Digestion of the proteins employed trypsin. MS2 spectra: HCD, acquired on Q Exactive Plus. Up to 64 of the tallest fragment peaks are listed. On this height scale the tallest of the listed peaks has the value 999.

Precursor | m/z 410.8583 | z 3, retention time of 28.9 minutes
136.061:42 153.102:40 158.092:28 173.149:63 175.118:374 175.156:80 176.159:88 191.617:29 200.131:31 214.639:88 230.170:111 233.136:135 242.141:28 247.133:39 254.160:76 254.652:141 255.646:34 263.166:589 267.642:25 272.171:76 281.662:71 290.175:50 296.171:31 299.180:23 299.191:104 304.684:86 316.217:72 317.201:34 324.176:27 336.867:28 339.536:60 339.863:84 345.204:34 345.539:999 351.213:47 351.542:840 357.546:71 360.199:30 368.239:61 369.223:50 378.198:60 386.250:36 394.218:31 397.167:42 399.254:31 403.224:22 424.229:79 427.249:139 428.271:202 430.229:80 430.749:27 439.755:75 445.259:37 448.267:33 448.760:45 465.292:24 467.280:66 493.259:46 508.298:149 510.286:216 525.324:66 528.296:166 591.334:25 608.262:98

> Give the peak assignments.
175.118: y1
428.271: y3
214.639: y3++
525.324: y4
263.166: y4++
397.167: b1
158.092: y1-NH3
508.298: y4-NH3
254.652: y4-NH3++
304.684: y5-H3PO4++
427.249: b2-H3PO4
608.262: b3-H3PO4
378.198: p-H3PO4+++
351.213: int PPR
230.170: intact tag

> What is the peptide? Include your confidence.
[TMT6plex]-S[Phospho]QT[Phospho]PPRR
Conf.: 99%